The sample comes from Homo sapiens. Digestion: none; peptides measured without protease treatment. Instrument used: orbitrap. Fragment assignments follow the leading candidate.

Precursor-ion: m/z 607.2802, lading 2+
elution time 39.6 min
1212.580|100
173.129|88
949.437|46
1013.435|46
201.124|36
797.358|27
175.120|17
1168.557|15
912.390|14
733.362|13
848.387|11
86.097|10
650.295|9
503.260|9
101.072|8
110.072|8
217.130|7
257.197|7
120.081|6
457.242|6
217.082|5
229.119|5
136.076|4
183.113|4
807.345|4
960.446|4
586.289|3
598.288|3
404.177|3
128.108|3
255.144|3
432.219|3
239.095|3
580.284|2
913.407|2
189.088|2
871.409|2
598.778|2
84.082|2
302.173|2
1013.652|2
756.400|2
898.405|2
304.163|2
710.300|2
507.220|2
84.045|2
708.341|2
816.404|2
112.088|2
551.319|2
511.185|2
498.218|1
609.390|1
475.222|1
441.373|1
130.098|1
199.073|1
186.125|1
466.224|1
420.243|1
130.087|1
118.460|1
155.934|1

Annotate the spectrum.
y1 = 175.120, y2 = 304.163, y3 = 432.219, y4 = 503.260, y5 = 650.295, y6 = 797.358, y7 = 912.390, y8 = 1013.435, y8(2+) = 507.220, b2 = 201.124, b3 = 302.173, y6-CH4SO = 733.362, y7-CH4SO = 848.387, y8-CH4SO = 949.437, y8-CH4SO(2+) = 475.222, y8-H2O(2+) = 498.218, b2-H2O = 183.113, a2 = 173.129, precursor-NH3(2+) = 598.778, TD-CO internal = 189.088, TD-H2O internal = 199.073, TD internal = 217.082, TDFM[+15.9949] internal = 511.185, imm(E-H2O) = 84.045, imm(Q) = 101.072, imm(R-NH3) = 112.088, imm(F) = 120.081

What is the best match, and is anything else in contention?
  TVTDFM[+15.9949]AQER (very high, 99%)

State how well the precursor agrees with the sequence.
m/z (calc) = 607.2795; error = +1.1 ppm.

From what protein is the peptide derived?
Ribosome-releasing factor 2, mitochondrial (GFM2, Q969S9), residues 108 to 117.